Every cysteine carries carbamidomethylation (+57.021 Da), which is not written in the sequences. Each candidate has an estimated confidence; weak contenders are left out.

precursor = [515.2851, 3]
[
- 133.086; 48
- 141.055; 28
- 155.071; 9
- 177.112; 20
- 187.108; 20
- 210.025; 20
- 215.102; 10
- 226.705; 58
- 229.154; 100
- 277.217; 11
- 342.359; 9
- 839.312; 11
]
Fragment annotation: 229.154 -> y2; 215.102 -> b2; 187.108 -> a2
Proposed sequence: VDAKEELVVQFGIP (60%)
Neutral mass: 1542.833 Da

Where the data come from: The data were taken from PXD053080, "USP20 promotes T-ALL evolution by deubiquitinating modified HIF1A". This sample is of Homo sapiens origin. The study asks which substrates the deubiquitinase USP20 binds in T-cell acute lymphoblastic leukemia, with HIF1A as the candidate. Sample details: material: cell lysate immunoprecipitate; genotype: USP20-Flag overexpression; treatment: control IgG pull-down. Digestion enzyme: trypsin. The instrument used was Orbitrap Exploris 480. Fragment peaks have been charge-reduced to 1+ wherever their charge could be determined.